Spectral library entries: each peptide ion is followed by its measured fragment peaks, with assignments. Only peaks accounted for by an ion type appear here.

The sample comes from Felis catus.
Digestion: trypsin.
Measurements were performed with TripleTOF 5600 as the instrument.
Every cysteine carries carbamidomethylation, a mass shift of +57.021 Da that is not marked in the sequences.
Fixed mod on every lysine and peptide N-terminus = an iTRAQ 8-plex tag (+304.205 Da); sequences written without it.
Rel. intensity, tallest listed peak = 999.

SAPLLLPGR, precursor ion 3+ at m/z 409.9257
112.087: 49 immonium R-NH3, 127.087: 29 internal-PG-CO, 155.081: 101 internal-PG, 158.092: 112 y1-NH3, 165.100: 26 y3++, 175.118: 390 y1, 183.149: 240 internal-PL-CO, 199.180: 86 internal-LL-CO, 211.145: 181 internal-PL, 215.114: 126 y2-NH3,
227.176: 47 internal-LL, 232.140: 110 y2, 311.181: 47 y3-H2O, 312.166: 553 y3-NH3, 324.228: 53 internal-PLL, 329.192: 824 y3, 364.256: 33 a1, 392.239: 549 b1, 425.252: 94 y4-NH3, 435.290: 198 a2,
442.277: 420 y4, 445.266: 311 b2-H2O, 463.276: 999 b2, 555.359: 576 y5, 560.329: 108 b3, 668.443: 240 y6, 673.408: 280 b4, 765.509: 35 y7, 786.502: 40 b5
Confidence: high

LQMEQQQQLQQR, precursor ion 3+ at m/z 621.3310
175.117: 487 y1, 303.180: 205 y2, 305.212: 205 intact tag, 390.293: 150 a1, 418.288: 658 b1, 431.236: 410 y3, 544.315: 410 y4, 546.352: 999 b2, 649.401: 117 a3, 655.349: 187 y5-NH3,
672.386: 408 y5, 677.390: 303 b3, 778.442: 149 a4, 800.431: 376 y6, 806.446: 322 b4, 911.478: 168 y7-NH3, 928.511: 359 y7, 934.473: 130 b5, 1056.548: 285 y8
Confidence: high

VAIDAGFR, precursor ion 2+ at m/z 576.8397
158.095: 76 y1-NH3, 175.118: 219 y1, 300.152: 66 internal-AID, 305.158: 60 y2-NH3, 305.211: 173 intact tag, 376.283: 69 a1, 404.278: 436 b1, 433.224: 63 y4-NH3, 450.242: 856 y4, 703.423: 191 b4,
774.459: 50 b5, 1152.659: 999 precursor
Confidence: high